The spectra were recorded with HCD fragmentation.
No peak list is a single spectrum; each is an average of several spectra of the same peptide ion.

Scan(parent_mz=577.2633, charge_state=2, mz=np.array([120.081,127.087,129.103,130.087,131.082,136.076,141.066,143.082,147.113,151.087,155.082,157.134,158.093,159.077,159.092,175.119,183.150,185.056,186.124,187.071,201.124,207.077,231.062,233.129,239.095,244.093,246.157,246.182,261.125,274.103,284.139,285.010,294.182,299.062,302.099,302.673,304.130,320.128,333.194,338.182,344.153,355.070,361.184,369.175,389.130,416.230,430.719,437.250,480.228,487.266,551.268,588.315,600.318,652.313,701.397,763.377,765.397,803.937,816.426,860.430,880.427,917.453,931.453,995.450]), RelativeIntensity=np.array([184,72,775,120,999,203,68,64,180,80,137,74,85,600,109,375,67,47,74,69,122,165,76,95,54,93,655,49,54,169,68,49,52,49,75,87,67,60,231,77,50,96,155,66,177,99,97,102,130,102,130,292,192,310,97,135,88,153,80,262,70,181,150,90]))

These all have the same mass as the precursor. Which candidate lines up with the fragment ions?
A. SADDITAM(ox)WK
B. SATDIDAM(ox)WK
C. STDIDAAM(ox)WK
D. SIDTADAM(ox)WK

A = SADDITAM(ox)WK. Match counts for b and y ions: 11 for A, 6 for B, 5 for C and 6 for D.

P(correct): 0.99
What each peak is:
| m/z | ion |
|---|---|
| 129.103 | y(1)-18 |
| 130.087 | y(1)-17 |
| 131.082 | a(2) |
| 141.066 | b(2)-18 |
| 147.113 | y(1) |
| 159.077 | b(2) |
| 159.092 | imm(W) |
| 274.103 | b(3) |
| 302.099 | internal ADD |
| 320.128 | internal TAM(ox) |
| 333.194 | y(2) |
| 389.130 | b(4) |
| 416.230 | y(3)-64 |
| 480.228 | y(3) |
| 487.266 | y(4)-64 |
| 551.268 | y(4) |
| 588.315 | y(5)-64 |
| 652.313 | y(5) |
| 701.397 | y(6)-64 |
| 765.397 | y(6) |
| 816.426 | y(7)-64 |
| 880.427 | y(7) |
| 931.453 | y(8)-64 |
| 995.450 | y(8) |